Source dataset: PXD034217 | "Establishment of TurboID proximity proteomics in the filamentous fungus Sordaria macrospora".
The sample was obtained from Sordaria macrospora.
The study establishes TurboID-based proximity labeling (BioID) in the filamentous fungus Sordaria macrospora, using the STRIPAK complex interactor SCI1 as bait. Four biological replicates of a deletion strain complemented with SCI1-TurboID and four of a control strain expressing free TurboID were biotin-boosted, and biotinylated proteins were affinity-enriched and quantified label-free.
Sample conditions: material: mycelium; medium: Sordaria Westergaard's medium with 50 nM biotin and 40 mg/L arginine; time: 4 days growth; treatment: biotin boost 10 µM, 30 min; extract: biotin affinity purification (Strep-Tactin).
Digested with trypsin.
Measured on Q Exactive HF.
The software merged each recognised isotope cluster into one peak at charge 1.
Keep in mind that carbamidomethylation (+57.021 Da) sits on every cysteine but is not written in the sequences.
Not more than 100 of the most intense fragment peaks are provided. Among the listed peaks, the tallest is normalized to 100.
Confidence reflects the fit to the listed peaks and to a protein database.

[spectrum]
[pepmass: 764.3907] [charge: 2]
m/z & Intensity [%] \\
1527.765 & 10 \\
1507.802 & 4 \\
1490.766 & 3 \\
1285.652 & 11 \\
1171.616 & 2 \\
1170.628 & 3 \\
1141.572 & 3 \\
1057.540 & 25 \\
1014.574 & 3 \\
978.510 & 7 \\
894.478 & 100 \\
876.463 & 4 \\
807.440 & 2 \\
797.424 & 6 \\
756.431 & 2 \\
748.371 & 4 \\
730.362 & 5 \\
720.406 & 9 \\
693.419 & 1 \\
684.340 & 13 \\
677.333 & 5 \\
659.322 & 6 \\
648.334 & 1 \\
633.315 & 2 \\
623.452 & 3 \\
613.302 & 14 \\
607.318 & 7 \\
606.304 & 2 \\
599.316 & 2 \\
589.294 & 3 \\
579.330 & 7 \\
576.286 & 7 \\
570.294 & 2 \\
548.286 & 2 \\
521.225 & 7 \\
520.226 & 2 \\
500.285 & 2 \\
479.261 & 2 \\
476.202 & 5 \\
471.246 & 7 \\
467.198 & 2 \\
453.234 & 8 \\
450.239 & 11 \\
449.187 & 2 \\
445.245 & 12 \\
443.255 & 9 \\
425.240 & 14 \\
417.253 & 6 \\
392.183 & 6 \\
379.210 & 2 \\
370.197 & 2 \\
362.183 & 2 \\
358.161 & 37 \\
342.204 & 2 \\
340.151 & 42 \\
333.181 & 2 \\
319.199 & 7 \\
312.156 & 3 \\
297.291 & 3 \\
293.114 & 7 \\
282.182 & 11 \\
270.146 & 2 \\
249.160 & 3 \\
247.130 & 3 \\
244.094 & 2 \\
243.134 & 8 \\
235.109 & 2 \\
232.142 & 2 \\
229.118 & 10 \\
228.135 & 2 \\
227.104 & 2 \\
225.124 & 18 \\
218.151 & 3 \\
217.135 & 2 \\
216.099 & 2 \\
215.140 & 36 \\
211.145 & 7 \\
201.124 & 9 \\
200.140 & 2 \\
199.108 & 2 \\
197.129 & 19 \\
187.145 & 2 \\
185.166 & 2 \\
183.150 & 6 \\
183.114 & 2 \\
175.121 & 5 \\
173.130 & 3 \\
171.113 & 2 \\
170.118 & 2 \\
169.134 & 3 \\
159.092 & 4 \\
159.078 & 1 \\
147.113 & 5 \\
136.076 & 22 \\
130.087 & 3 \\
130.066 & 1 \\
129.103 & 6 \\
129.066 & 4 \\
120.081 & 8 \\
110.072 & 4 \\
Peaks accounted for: 147.113: y1 +K, 218.151: y2 +A, 319.199: y3 +T, 450.239: y4 +M, 613.302: y5 +Y, 684.340: y6 +A, 797.424: y7 +L, 894.478: y8 +P, 1057.540: y9 +Y, 1170.628: y10 +L, 1285.652: y11 +D, 243.134: b2 +EI, 358.161: b3 +D, 471.246: b4 +L, 129.103: y1-H2O, 130.087: y1-NH3, 200.140: y2-H2O, 201.124: y2-NH3, 876.463: y8-H2O, 225.124: b2-H2O, 340.151: b3-H2O, 453.234: b4-H2O, 215.140: a2, 443.255: a4, 183.150: int(PL-CO), 211.145: int(PL), 229.118: int(ID), 235.109: int(AY), 282.182: int(PLA), 342.204: int(IDL), 392.183: int(DLY), 445.245: int(YPLA), 467.198: int(AYMT), 576.286: int(PLAYM), 677.333: int(PLAYMT), 136.076: imm Y
Matches: {"EIDLYPLAYMTAK": "99%"}
Modifications: none
Calculated mass: 1526.7691 Da
Cleavages seen: 11 of 12
Taxon: Sordaria macrospora